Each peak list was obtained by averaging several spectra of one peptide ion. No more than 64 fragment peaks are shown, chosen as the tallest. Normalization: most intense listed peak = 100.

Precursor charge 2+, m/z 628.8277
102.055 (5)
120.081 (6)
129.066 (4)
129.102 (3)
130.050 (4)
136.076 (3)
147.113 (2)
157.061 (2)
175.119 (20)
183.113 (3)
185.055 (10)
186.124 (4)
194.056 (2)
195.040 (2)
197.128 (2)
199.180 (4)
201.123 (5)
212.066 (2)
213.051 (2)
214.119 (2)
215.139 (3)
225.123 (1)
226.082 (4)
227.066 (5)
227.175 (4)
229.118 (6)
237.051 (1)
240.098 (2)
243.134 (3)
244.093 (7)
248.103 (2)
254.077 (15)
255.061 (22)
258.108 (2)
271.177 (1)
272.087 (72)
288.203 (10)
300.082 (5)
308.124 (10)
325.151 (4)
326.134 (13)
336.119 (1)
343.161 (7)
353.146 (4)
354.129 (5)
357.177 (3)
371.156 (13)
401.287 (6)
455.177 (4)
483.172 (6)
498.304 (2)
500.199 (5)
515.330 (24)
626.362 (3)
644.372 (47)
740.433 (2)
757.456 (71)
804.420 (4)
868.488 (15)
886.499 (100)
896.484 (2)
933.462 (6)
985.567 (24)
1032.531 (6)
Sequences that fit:
  (+42.01)-DNVELENLIR	almost certain
Molecular formula: C53H89N15O20 | Calculated monoisotopic mass: 1255.6408 Da | Intensity explained: 82% | Order taken from the database: D1-N2
Matched peaks: y1 (175.119), y2 (288.203), y3 (401.287), y4 (515.330), y5 (644.372), y6 (757.456), y7 (886.499), y8 (985.567), b2 (272.087), b3 (371.156), b4 (500.199), y2-NH3 (271.177), y4-NH3 (498.304), y5-H2O (626.362), y6-NH3 (740.433), y7-H2O (868.488), b2-H2O (254.077), b2-NH3 (255.061), b3-H2O (353.146), b3-NH3 (354.129), b4-NH3 (483.172), a1 (130.050), a2 (244.093), a3 (343.161), int NV-CO (186.124), int LI-CO (199.180), int VE-CO (201.123), int NV (214.119), int EL-CO (215.139), int EL-H2O (225.123), int LI (227.175), int VE (229.118), int EL (243.134), int LEN (357.177), immonium E (102.055)

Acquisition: The origin of the sample is Homo sapiens. MS/MS fragmentation: HCD.